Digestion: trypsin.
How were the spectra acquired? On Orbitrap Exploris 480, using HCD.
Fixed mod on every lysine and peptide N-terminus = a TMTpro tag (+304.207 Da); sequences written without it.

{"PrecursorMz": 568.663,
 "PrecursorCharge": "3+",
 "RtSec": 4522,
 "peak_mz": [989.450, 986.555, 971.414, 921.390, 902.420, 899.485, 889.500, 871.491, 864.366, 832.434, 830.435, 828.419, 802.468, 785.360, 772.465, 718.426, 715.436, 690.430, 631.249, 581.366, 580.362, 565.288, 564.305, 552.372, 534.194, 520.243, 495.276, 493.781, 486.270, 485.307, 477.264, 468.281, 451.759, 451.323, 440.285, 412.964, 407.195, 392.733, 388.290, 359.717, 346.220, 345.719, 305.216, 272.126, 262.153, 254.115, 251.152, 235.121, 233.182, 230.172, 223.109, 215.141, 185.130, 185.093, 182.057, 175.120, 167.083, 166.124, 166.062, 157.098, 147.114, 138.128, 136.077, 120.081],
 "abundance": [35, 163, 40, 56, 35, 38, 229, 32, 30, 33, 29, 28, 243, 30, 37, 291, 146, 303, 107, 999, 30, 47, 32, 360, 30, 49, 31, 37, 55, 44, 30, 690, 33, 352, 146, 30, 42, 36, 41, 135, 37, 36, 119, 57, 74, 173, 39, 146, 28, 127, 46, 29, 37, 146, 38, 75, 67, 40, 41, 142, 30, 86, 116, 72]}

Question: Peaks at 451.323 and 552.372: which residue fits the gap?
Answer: That is a gap of 101.049, so it matches threonine (T) (residue mass 101.048).

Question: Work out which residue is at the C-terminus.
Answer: K = lysine.

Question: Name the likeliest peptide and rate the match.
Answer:
1) YLHPSSYTK (confidence 99%)

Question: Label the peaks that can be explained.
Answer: 451.323: y1, 552.372: y2, 715.436: y3, 802.468: y4, 889.500: y5, 986.555: y6, 493.781: y6++, 468.281: b1, 581.366: b2, 718.426: b3, 359.717: b3++, 451.759: b5++, 495.276: b6++, 392.733: y4-H2O++, 871.491: y5-H2O, 486.270: b6-H2O++, 440.285: a1, 690.430: a3, 157.098: internal PS-CO, 167.083: internal PS-H2O, 185.093: internal PS, 235.121: internal HP, 251.152: internal LH, 254.115: internal PSS-H2O, 272.126: internal PSS, 136.077: imm Y, 305.216: whole tag

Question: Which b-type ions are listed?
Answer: b1, b2, b3, b5 and b6.

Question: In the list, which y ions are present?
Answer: y1, y2, y3, y4, y5 and y6.

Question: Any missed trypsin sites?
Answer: None were missed.

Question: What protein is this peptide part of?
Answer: Cullin-2 (Cul2, Q9D4H8), residues 253 to 261.